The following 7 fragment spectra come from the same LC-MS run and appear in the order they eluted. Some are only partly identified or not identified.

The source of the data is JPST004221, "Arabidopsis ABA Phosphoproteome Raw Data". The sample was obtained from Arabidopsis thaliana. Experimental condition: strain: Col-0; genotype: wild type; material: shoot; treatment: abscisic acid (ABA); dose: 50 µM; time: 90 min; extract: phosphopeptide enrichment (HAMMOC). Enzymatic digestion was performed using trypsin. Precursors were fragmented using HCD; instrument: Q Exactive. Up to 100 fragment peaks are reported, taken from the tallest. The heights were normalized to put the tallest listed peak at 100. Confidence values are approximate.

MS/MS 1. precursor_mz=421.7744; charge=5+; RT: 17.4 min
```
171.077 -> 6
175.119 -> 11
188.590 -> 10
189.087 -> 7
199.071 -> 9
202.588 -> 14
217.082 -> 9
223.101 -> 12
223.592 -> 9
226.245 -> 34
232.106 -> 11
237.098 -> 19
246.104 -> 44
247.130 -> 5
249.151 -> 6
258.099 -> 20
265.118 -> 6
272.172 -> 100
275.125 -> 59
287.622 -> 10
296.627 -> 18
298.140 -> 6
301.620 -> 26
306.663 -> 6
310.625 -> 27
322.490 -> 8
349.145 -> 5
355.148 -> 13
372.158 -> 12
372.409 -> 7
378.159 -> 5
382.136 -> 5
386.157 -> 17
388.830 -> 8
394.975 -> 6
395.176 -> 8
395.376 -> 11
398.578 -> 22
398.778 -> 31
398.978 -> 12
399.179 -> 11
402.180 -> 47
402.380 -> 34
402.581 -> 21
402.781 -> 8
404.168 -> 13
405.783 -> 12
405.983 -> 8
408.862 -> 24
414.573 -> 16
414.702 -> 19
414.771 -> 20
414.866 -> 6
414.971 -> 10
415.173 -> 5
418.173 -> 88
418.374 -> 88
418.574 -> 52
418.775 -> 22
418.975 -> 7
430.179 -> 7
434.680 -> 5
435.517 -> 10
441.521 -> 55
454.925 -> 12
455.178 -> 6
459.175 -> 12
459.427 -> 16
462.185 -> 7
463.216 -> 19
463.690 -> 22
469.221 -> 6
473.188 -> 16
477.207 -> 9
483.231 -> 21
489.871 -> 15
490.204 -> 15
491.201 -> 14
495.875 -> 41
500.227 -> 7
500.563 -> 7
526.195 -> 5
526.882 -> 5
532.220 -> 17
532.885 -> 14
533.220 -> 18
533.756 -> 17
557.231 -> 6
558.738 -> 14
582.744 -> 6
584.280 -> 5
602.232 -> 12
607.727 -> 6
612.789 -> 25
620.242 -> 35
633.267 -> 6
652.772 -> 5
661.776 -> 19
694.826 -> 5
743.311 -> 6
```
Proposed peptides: {"HHESEYGTTHSEDRS(+79.97)PR": "99%"}
Molecular formula: C82H122N29O35P
Intensity explained: 65%
Observed mass: 2103.836 Da
Ion assignments:
ion	m/z
y1	175.12
int ES-28	189.09
int ES-18	199.07
b3^2	202.59
int ES	217.08
b4-18^2	237.10
b4^2	246.10
a2	247.13
y4-98^2	249.15
y2	272.17
b2	275.13
y4^2	298.14
b5-18^2	301.62
y5-98^2	306.66
b5^2	310.63
y8^3	355.15
b3-18	386.16
y9^3	388.83
prec-98^5	402.18
prec-98^5 isotope	402.38
prec-98^5 2nd isotope	402.58
prec-98^5 3rd isotope	402.78
b3	404.17
y7-98^2	414.70
prec-18^5	418.17
prec-17^5	418.37
prec-17^5 isotope	418.57
prec-17^5 2nd isotope	418.78
prec-17^5 3rd isotope	418.98
y11^3	441.52
y7-17^2	455.18
b8-18^2	462.19
y7^2	463.69
b4-18	473.19
y8-98^2	483.23
b4	491.20
y12^3	495.88
y8^2	532.22
y9-98^2	533.76
y9^2	582.74
y10-98^2	584.28
b5-18	602.23
y11-98^2	612.79
b5	620.24
y10^2	633.27
y11-18^2	652.77
y11^2	661.78
y12^2	743.31

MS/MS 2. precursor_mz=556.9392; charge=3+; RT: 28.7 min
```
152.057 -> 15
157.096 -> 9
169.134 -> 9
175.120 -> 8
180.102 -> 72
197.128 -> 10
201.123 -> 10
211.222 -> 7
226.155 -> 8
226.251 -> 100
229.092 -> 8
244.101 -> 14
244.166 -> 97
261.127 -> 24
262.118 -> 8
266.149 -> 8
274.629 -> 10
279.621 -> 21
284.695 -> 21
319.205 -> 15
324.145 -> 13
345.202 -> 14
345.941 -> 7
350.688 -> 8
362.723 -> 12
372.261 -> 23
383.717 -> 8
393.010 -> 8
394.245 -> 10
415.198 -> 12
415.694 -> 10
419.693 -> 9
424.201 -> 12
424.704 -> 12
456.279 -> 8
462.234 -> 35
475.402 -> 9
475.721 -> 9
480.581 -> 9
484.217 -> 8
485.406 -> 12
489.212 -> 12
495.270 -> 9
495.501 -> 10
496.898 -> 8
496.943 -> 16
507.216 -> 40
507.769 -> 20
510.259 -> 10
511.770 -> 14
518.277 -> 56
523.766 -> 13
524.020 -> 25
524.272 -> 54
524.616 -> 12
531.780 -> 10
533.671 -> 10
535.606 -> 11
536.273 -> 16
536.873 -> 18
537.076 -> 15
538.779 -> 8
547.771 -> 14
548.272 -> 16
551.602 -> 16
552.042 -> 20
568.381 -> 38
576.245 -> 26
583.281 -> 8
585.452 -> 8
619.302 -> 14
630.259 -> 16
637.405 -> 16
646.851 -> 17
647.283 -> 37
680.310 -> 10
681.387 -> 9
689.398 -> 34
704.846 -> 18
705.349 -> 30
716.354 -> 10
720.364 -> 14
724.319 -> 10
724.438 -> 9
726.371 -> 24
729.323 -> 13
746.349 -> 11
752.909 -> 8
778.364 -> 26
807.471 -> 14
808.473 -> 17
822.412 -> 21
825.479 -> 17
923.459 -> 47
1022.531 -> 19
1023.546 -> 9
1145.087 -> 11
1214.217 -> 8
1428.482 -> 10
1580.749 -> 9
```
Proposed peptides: {"IM(+15.99)NNSAVTSS(+79.97)PVKPK": "98%"}
Molecular formula: C67H118N19O26PS
Intensity explained: 36%
Observed mass: 1667.796 Da
Ion assignments:
ion	m/z
b2-64	197.13
y2-18	226.16
y2	244.17
b2	261.13
y5^2	284.70
y6-98^2	319.21
y7-98^2	362.72
y3	372.26
y8^2	462.23
b4	489.21
y9^2	511.77
prec-64^3	535.61
y5	568.38
b5	576.25
b6-64	583.28
b6-17	630.26
y6-98	637.41
b6	647.28
y13^2	704.85
y13^2 isotope	705.35
y7-98	724.44
b7-17	729.32
b7	746.35
y14^2	778.36
y7	822.41
y8-98	825.48
y8	923.46
y9	1022.53

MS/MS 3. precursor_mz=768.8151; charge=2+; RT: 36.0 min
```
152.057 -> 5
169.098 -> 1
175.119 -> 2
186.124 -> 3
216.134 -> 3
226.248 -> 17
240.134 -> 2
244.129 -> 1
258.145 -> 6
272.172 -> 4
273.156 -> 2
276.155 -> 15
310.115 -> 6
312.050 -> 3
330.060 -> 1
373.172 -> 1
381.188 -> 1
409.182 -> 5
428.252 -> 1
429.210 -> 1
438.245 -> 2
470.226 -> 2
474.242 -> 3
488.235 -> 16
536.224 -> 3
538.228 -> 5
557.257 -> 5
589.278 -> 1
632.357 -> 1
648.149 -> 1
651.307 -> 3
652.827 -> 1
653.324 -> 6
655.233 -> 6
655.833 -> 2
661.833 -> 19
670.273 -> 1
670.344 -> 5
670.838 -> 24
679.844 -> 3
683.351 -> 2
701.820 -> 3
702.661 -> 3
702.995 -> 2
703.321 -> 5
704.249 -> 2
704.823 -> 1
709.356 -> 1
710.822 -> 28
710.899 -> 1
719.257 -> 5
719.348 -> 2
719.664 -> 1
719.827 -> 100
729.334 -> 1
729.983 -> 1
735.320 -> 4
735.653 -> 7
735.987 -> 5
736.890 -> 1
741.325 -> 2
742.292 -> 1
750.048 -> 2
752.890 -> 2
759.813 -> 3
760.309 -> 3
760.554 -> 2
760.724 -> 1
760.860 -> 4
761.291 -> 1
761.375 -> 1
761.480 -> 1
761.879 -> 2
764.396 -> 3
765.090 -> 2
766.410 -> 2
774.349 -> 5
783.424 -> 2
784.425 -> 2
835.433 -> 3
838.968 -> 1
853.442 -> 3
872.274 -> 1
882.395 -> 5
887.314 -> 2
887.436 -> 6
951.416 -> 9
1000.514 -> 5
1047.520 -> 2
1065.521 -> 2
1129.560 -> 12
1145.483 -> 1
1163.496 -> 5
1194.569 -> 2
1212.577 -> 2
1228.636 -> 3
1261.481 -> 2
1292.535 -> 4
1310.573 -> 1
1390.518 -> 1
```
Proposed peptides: {"KGSSS(+79.97)EILS(+79.97)PDEK": "50%", "KGSS(+79.97)SEILS(+79.97)PDEK": "45%"}
Observed mass: 1535.616 Da
Ion assignments, assuming the first:
ion	m/z
b2-17	169.10
b2	186.12
y2-18	258.15
b3	273.16
y2	276.16
y3-18	373.17
b5-98	429.21
y4-18	470.23
y4	488.24
y5-98	557.26
y5	655.23
y6-98	670.34
prec-98^2	719.83
prec-18^2	759.81
prec-17^2	760.31
y7-98	783.42
b8-98	784.43
b8	882.40
b9-98	951.42
b11-98	1163.50
b11	1261.48
b12-98	1292.54
b12	1390.52

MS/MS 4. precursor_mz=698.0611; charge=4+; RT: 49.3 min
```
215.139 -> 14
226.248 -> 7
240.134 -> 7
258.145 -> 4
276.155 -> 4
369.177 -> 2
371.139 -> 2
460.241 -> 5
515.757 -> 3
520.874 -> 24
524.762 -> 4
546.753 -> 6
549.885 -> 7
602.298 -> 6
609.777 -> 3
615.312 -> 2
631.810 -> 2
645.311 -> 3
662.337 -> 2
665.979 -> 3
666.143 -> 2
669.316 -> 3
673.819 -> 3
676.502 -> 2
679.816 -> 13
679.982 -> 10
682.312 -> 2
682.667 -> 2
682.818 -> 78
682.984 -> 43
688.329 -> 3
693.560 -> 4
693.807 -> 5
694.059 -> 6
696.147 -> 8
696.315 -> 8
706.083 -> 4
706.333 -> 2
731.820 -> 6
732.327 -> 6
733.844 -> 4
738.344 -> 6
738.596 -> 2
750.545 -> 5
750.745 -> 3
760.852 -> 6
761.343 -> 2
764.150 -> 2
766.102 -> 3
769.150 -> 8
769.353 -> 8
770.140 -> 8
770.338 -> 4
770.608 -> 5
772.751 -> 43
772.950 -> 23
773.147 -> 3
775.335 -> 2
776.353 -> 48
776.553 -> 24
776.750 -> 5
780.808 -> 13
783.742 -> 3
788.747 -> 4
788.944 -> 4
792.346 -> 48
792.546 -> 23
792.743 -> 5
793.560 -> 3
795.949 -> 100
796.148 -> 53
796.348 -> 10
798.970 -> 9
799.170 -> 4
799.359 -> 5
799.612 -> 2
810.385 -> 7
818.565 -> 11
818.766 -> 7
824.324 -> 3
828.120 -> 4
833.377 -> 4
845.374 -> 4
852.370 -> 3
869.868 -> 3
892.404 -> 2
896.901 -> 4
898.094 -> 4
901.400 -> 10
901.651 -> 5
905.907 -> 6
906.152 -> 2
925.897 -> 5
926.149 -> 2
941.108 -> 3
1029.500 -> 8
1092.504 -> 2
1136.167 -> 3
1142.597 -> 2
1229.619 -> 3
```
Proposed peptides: {"TATSFHSTPVLSPM(+15.99)GS(+79.97)PPHSHSSMGR": "90%"}
Molecular formula: C114H178N35O41PS2
Intensity explained: 12%
Observed mass: 2788.215 Da
Ion assignments:
ion	m/z
y14^3	520.87
y10^2	546.75
y15^3	549.89
y12-98^2	609.78
b12^2	615.31
prec-18^4	693.56
prec-17^4	693.81
prec-17^4 isotope	694.06
y14-98^2	731.82
b7	732.33
y7	761.34
y15-98^2	775.34
y14^2	780.81
y15^2	824.32
b8	833.38
b10	1029.50
y10	1092.50
b11	1142.60
b12	1229.62

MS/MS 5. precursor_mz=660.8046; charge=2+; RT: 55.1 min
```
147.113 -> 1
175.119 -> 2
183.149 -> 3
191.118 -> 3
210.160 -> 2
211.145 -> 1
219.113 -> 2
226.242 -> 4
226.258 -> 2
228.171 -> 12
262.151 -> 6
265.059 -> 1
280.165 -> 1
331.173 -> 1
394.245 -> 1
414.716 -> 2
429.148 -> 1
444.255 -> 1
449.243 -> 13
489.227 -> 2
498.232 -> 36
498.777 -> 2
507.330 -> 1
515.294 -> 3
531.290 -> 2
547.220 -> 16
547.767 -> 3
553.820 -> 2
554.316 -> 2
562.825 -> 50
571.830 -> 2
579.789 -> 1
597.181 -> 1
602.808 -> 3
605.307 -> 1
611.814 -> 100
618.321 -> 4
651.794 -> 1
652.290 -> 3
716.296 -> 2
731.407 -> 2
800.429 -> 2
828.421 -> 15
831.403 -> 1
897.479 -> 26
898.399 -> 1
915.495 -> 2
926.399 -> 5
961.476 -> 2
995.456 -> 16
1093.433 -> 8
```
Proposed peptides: {"KVPS(+79.97)LSSLS(+79.97)SR": "98%"}
Molecular formula: C49H91N15O23P2
Intensity explained: 61%
Observed mass: 1319.595 Da
Ion assignments:
ion	m/z
y1	175.12
b2-18	210.16
b2-17	211.15
b2	228.17
y2	262.15
int PS(+79.97)	265.06
y3-98	331.17
b4-98	394.25
y3	429.15
y4-98	444.26
y9-98^2	498.23
b5-98	507.33
y5-98	531.29
y9^2	547.22
y10-98^2	547.77
b5	605.31
prec-98^2	611.81
y6-98	618.32
prec-18^2	651.79
prec-17^2	652.29
y6	716.30
y7-98	731.41
y8-98	898.40
b9-98	961.48
y9-98	995.46
y9	1093.43

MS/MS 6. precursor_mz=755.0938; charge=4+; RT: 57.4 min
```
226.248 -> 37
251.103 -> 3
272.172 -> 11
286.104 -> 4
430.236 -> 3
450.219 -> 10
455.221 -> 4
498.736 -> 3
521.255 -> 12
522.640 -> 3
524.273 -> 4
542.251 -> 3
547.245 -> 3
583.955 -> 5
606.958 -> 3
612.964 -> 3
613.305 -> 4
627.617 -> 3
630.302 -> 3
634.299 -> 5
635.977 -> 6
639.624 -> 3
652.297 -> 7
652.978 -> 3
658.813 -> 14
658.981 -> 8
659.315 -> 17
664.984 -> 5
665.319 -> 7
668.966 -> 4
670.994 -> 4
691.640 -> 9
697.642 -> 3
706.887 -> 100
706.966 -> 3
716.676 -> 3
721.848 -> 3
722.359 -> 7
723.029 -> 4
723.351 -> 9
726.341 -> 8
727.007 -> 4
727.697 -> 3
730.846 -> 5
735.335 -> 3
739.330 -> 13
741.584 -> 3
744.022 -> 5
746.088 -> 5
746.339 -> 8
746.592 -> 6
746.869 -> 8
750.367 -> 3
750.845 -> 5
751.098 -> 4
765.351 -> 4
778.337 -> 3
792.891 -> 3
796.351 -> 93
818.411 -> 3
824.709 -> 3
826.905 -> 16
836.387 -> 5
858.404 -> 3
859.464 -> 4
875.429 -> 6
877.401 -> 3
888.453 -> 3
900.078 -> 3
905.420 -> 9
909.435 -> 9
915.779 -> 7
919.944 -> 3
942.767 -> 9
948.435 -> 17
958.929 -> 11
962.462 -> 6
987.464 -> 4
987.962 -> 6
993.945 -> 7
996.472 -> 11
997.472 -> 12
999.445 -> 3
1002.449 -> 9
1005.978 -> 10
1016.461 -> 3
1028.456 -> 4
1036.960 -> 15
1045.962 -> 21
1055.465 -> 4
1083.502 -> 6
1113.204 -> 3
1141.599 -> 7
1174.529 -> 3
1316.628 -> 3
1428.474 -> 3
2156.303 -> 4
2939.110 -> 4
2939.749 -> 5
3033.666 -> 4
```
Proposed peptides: {"SSESRPGPSTSSRPGLS(+79.97)PSSSIGSMASSEK": "99%"}
Molecular formula: C117H198N37O52PS
Intensity explained: 45%
Observed mass: 3016.346 Da
Ion assignments:
ion	m/z
b3-18	286.10
y4	450.22
y9^2	455.22
y10^2	498.74
y5	521.26
y11^2	542.25
b5	547.25
y13^2	634.30
y6	652.30
b13^2	658.81
b13^2 isotope	659.32
y7	739.33
prec-17^4	750.85
prec-17^4 isotope	751.10
y8-18	778.34
y8	796.35
b17-98^2	826.91
b18-98^2	875.43
y27^3	905.42
y9	909.44
y28^3	948.44
b19-18^2	958.93
b20-98^2	962.46
y10	996.47
y10 isotope	997.47
b20-18^2	1002.45
b21-98^2	1005.98
y20^2	1016.46
b21-18^2	1045.96
b11-18	1055.47
y11	1083.50
b24-18^2	1174.53
b13	1316.63

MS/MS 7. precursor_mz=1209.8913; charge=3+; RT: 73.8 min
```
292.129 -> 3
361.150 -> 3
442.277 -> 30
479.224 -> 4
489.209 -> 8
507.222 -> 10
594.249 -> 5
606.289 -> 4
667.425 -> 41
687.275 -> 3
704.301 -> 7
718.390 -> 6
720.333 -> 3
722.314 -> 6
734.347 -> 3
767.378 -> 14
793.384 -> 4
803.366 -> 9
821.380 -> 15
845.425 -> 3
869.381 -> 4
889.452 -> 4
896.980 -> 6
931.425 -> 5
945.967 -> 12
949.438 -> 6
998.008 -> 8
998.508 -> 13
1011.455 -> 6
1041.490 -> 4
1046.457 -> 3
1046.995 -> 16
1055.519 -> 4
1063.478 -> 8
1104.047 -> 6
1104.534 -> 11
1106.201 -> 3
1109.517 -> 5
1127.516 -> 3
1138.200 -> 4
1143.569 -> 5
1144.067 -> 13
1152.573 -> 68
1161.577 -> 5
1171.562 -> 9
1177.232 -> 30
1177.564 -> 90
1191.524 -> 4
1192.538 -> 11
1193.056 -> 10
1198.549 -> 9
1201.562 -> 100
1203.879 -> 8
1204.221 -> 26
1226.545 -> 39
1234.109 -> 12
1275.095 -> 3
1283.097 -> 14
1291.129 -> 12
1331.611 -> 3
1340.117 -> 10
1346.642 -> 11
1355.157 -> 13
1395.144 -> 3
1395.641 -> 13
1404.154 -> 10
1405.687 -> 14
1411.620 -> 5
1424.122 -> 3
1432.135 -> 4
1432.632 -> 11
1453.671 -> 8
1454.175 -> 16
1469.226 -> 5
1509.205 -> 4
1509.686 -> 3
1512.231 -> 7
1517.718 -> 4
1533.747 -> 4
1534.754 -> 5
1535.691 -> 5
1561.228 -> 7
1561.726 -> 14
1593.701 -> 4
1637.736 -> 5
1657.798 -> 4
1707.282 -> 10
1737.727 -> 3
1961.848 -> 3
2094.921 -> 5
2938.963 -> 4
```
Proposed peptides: {"SQSGFSQVQNYPPDSDNSRPPGFETAS(+79.97)PKPGIR": "90%", "SQSGFSQVQNYPPDSDNSRPPGFET(+79.97)ASPKPGIR": "10%"}
Molecular formula: C153H232N45O56P
Intensity explained: 83%
Observed mass: 3626.652 Da
Ion assignments, assuming the first:
ion	m/z
int SGF	292.13
y4	442.28
a5	479.22
b5-18	489.21
b5	507.22
b6	594.25
y6	667.43
b7-18	704.30
y14-98^2	718.39
b7	722.31
y14^2	767.38
a8	793.38
b8-18	803.37
b8	821.38
y15^2	845.43
y17-98^2	896.98
b9-18	931.43
y17^2	945.97
b9	949.44
y19-98^2	998.01
y19-98^2 isotope	998.51
b10-17	1046.46
y19^2	1047.00
y20-98^2	1055.52
b10	1063.48
y21-98^2	1104.05
y31^3	1138.20
y22-98^2	1152.57
prec-98^3	1177.23
prec-98^3 isotope	1177.56
y22-17^2	1193.06
a11	1198.55
y22^2	1201.56
prec-18^3	1203.88
prec-17^3	1204.22
b11	1226.55
y23-98^2	1234.11
y23^2	1283.10
y24-98^2	1291.13
y24-17^2	1331.61
y24^2	1340.12
y25-98^2	1355.16
y25-18^2	1395.14
y25-17^2	1395.64
y25^2	1404.15
b27-98^2	1432.14
b27-98^2 isotope	1432.63
y26^2	1453.67
y26^2 isotope	1454.18
y27-17^2	1509.21
y28-98^2	1512.23
y27^2	1517.72
y14	1533.75
y14 isotope	1534.75
b14	1535.69
y28^2	1561.23
y28^2 isotope	1561.73
b29^2	1593.70
y31-98^2	1657.80
b16	1737.73
b19	2094.92